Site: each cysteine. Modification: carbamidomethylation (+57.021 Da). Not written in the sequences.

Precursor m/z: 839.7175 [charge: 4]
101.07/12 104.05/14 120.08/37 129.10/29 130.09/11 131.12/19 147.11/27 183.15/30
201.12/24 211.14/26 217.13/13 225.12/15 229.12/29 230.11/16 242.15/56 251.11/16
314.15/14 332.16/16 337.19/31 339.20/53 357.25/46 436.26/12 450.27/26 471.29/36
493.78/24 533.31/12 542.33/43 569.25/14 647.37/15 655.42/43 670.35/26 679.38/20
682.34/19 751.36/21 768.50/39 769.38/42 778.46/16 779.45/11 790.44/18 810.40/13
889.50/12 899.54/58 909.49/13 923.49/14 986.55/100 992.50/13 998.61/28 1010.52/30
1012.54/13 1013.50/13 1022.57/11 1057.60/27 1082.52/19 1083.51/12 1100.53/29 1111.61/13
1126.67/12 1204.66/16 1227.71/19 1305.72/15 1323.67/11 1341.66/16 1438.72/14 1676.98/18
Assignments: 147.11 [y1] | 357.25 [y3] | 471.29 [y4] | 542.33 [y5] | 655.42 [y6] | 768.50 [y7] | 899.54 [y8] | 450.27 [y8++] | 998.61 [y9] | 1126.67 [y10] | 1227.71 [y11] | 1676.98 [y16] | 242.15 [b2] | 339.20 [b3] | 436.26 [b4] | 810.40 [b8] | 923.49 [b9] | 1010.52 [b10] | 1341.66 [b13] | 1438.72 [b14] | 129.10 [y1-H2O] | 130.09 [y1-NH3] | 225.12 [b2-NH3] | 992.50 [b10-H2O] | 183.15 [int PI-CO] | 201.12 [int LS] | 211.14 [int PI] | 230.11 [int TQ] | 314.15 [int SPF-H2O] | 332.16 [int SPF] | 337.19 [int PPAA] | 533.31 [int PIQPP] | 569.25 [int PPSGTE] | 670.35 [int PFSPIQ] | 101.07 [Imm-Q] | 104.05 [Imm-M] | 120.08 [Imm-F]
Suggested sequence: LQPPSGTELSPFSPIQPPAAITQVMLLANPLK - very high, 99%
Mods: none; Formula: C154H251N37O44S; Theoretical neutral mass: 3354.8261 Da; Intensity explained: 62%; Bond coverage: 19 of 31; Observed mass: 3354.841 Da; Residues whose order the peaks leave open: L1-Q2, S5-E8, P11-S13, I15-Q16, P17-I21, P30-L31

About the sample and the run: The sample was prepared from Homo sapiens. The sample: material: cell line; strain: OVISE. Peptides were produced with trypsin as the protease. Acquired with HCD fragmentation.